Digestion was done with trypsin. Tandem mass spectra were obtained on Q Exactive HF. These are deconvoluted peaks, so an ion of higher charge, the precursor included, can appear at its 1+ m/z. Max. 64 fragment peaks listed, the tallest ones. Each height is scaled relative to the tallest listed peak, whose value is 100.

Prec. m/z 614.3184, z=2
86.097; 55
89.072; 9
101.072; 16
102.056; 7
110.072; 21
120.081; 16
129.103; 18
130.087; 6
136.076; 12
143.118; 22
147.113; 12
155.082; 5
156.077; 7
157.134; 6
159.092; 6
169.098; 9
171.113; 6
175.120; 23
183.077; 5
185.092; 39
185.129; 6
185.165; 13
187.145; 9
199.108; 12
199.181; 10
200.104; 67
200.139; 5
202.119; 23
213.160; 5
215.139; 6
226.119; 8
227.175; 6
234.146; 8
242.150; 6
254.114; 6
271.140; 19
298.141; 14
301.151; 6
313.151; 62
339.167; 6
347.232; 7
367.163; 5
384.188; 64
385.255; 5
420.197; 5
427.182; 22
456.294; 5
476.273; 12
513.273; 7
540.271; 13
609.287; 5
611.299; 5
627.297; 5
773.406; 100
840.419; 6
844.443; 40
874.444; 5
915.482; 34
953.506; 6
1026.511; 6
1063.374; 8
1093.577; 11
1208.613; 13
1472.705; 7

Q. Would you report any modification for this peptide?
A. Yes, this peptide carries acetylation on the N-terminus.

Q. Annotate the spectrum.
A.
147.113	y1 +K
234.146	y2 +S
347.232	y3 +L
476.273	y4 +E
773.406	y7 +PAE
844.443	y8 +A
915.482	y9 +A
185.092	b2 +[Acetyl]-AA
313.151	b3 +Q
384.188	b4 +A
129.103	y1-H2O
130.087	y1-NH3
1026.511	y10-NH3
513.273	y10-H2O++
367.163	b4-NH3
169.098	internal AP
200.104	internal AQ
271.140	internal AQA
298.141	internal PAE
427.182	internal PAEE
540.271	internal PAEEL
627.297	internal PAEELS
86.097	imm. L/I
101.072	imm. Q
102.056	imm. E

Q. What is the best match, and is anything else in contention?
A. [Acetyl]-AAQAAPAEELSK - near certain

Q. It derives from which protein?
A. Methionine aminopeptidase 2 (SMACR_05580, A0A8S8ZGL3), residues 2 to 13.

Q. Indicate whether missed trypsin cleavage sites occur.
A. It has none.

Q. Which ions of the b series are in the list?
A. b2, b3 and b4.